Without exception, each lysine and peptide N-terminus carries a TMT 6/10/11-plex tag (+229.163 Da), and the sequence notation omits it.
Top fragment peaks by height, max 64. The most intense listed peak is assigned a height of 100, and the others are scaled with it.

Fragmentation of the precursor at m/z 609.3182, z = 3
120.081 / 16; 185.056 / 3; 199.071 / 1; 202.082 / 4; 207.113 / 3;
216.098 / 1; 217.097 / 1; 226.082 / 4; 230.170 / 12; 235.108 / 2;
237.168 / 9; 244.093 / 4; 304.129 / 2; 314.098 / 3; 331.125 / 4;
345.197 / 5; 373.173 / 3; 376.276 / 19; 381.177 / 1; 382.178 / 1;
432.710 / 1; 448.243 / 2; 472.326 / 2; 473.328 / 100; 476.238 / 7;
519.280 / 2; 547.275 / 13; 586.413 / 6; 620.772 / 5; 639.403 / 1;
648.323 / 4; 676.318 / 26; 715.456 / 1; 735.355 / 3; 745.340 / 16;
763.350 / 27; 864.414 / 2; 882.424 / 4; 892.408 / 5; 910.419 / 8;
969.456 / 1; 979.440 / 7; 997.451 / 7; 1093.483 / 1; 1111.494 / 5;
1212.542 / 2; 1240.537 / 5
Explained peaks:
* 376.276 = y1
* 473.328 = y2
* 237.168 = y2^2
* 586.413 = y3
* 715.456 = y4
* 345.197 = b1
* 476.238 = b2
* 547.275 = b3
* 676.318 = b4
* 763.350 = b5
* 910.419 = b6
* 997.451 = b7
* 1111.494 = b8
* 1240.537 = b9
* 745.340 = b5-H2O
* 892.408 = b6-H2O
* 979.440 = b7-H2O
* 1093.483 = b8-H2O
* 448.243 = a2
* 519.280 = a3
* 648.323 = a4
* 735.355 = a5
* 882.424 = a6
* 969.456 = a7
* 1212.542 = a9
* 202.082 = internal SN
* 207.113 = internal SF-CO
* 216.098 = internal NE-CO
* 217.097 = internal SF-H2O
* 226.082 = internal NE-H2O
* 235.108 = internal SF
* 244.093 = internal NE
* 331.125 = internal SNE
* 120.081 = immonium F
* 230.170 = tag ion
Putative peptide: DMAESFSNEIPK
Conf.: 99%
Precursor mass error: -0.3 ppm
Matched intensity: 93%
Bond coverage: 11 of 11
Measured neutral mass: 1824.933 Da

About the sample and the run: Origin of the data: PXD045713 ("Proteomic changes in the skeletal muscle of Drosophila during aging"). The material is from Drosophila melanogaster. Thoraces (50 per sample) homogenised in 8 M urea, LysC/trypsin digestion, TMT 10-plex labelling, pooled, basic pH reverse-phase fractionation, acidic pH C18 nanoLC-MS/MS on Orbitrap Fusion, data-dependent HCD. Protease: trypsin. Recorded with HCD fragmentation (instrument: Orbitrap Fusion).